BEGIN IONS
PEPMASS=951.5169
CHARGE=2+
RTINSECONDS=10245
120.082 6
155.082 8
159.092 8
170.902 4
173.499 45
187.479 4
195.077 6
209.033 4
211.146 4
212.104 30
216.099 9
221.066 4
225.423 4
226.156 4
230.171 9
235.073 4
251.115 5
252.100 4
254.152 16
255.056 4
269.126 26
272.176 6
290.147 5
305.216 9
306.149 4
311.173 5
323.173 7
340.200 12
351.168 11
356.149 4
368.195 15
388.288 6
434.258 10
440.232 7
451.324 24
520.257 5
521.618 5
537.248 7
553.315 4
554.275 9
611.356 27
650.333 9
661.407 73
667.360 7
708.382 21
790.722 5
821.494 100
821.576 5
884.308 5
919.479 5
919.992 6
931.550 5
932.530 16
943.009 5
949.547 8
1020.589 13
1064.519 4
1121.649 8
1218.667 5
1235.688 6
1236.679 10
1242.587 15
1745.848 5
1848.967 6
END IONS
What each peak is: 155.082 (PG internal) | 159.092 (immonium W) | 195.077 (b2-NH3) | 211.146 (PL internal) | 212.104 (b2) | 216.099 (NT internal) | 251.115 (b3-H2O) | 252.100 (b3-NH3) | 254.152 (PGV internal) | 269.126 (b3) | 305.216 (cleaved tag) | 340.200 (a4) | 351.168 (b4-NH3) | 368.195 (b4) | 440.232 (PGVW internal) | 451.324 (y1) | 537.248 (b5-NH3) | 553.315 (PGVWL internal) | 554.275 (b5) | 611.356 (y2) | 650.333 (b6-NH3) | 667.360 (b6) | 821.494 (y4) | 932.530 (y5-NH3) | 943.009 (prec-NH3++) | 949.547 (y5) | 1020.589 (y6) | 1064.519 (b10-NH3) | 1121.649 (y7) | 1218.667 (y8-NH3) | 1235.688 (y8)
Candidate: NPGVWLNTAQPLC[+57.0215]K[+304.2071] - firm
Calculated mass: 1901.0154 Da
Mass error: +2.0 ppm
Explained intensity: 58%
Cleavages seen: 11 of 13
Protein match: Methyl-CpG-binding domain protein 3 (Mbd3, Q9Z2D8)
Species: Mus musculus
Measured neutral mass: 1901.019 Da
Residues the ladder does not order: N1-P2, P11-L12

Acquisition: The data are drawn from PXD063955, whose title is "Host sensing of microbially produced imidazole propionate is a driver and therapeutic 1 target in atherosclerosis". The origin of the sample is Mus musculus. The protease here was trypsin. Fragmentation: HCD; instrument: Orbitrap Fusion.